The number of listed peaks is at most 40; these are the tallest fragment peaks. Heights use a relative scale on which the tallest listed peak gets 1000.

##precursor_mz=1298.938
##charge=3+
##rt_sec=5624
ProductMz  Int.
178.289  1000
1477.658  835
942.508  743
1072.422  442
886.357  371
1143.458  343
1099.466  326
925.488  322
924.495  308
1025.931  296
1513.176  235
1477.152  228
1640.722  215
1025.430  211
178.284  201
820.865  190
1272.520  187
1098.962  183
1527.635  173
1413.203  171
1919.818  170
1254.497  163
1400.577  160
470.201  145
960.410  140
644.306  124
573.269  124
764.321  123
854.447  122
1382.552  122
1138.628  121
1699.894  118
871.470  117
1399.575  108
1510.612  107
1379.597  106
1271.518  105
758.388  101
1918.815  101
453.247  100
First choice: GTFPQLNLAPVNFDALFMN[Deamidated]YLQQQAGEGTEEHQDA
Certainty: 0.85
Modifications: deamidation on N19 | Bond coverage: 15 of 34 | Protein match: Protein-export protein SecB (secB, P0AG88) | Taxon: Escherichia coli | Residues whose order the peaks leave open: G1-N7, P10-V11, N12-L16, N19-Y20, G26-E27, G28-E31, H32-A35
Peaks accounted for: 470.201: y4 | 886.357: y8 | 1072.422: y10 | 1143.458: y11 | 1271.518: y12 | 1399.575: y13 | 1527.635: y14 | 764.321: y14++ | 1640.722: y15 | 820.865: y15++ | 1918.815: y17 | 1025.430: y18++ | 1098.962: y19++ | 1477.152: y26++ | 758.388: b7 | 871.470: b8 | 942.508: b9 | 1138.628: b11 | 1254.497: y12-NH3 | 1382.552: y13-NH3 | 1510.612: y14-NH3 | 854.447: b8-NH3 | 924.495: b9-H2O | 925.488: b9-NH3 | 453.247: PQLN internal | 573.269: PVNFD internal | 644.306: PVNFDA internal | 1025.931: y18++ isotope | 1099.466: y19++ isotope | 1400.577: y13 isotope | 1919.818: y17 isotope

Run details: The sample material stems from Escherichia coli. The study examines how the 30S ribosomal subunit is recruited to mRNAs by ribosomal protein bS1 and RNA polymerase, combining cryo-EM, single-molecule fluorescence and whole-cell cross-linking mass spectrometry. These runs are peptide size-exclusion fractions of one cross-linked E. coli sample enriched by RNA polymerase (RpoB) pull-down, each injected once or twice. The sample: fraction: peptide SEC fraction 6. The protease used was trypsin. Instrument = Orbitrap Fusion Lumos; fragmentation = HCD.